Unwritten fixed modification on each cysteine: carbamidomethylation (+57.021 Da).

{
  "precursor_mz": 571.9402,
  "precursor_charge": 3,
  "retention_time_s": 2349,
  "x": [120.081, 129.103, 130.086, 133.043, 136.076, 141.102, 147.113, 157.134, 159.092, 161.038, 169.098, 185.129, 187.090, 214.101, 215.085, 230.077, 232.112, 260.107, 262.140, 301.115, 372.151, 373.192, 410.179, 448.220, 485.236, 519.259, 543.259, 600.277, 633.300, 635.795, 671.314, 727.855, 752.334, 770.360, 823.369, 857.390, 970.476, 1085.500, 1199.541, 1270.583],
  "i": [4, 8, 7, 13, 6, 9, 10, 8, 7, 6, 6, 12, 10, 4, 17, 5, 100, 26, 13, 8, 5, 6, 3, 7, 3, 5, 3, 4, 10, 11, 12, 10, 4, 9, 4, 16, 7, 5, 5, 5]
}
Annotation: y(1) +K = 147.113, y(2) +D = 262.140, y(3) +W = 448.220, y(4) +A = 519.259, y(5) +N = 633.300, y(6) +H = 770.360, y(7) +S = 857.390, y(8) +L = 970.476, y(9) +D = 1085.500, y(9)^2+ = 543.259, y(10) +N = 1199.541, y(10)^2+ = 600.277, y(11) +A = 1270.583, y(11)^2+ = 635.795, y(12)^2+ +A = 671.314, y(13)^2+ +L = 727.855, b(2) +CV = 260.107, b(3) +L = 373.192, y(1)-18 = 129.103, y(1)-17 = 130.086, a(1) = 133.043, a(2) = 232.112, internal-LA-28 = 157.134, internal-LA = 185.129, internal-ND = 230.077, internal-AND = 301.115, internal-AAND = 372.151, internal-SHNA = 410.179, immonium W = 159.092
Rank 1: CVLAANDLSHNAWDK
How sure: 99%
Calculated mass: 1712.7941 Da
Precursor error: +2.7 ppm
Cleavages seen: 13 of 14
Stretches of unproven order: C1-V2

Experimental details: Protein digestion was performed with trypsin. Fragmentation mode: HCD.